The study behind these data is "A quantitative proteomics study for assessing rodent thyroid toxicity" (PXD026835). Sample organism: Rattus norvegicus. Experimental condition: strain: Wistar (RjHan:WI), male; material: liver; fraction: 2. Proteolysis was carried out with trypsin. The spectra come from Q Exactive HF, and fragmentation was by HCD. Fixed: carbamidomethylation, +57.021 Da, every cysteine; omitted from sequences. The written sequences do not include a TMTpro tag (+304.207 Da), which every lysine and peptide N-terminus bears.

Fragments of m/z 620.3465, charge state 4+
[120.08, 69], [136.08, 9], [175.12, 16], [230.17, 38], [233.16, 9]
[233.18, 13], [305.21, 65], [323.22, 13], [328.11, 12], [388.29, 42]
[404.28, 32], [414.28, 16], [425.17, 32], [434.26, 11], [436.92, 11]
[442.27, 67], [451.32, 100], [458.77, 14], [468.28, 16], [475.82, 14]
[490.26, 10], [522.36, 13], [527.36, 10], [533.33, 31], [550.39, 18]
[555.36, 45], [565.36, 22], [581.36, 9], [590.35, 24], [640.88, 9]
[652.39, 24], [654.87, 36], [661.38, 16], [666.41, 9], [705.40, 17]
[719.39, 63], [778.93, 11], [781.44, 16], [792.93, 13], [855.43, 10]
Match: VNKDNEEFIESNK - very high
Elemental formula: C90[13C]21H179N21[15N]6O35 | Calculated mass: 2477.3584 Da | Precursor error: -0.6 ppm | Bond coverage: 11 of 12
Annotated peaks: 451.32 is y1; 120.08 is F immonium; 305.21 is whole tag; 719.39 is b7 2+; 654.87 is b6 2+; 404.28 is b1; 533.33 is b4 2+; 590.35 is b5 2+; 652.39 is y3; 565.36 is y2; 781.44 is y4; 475.82 is b3 2+; 792.93 is b8 2+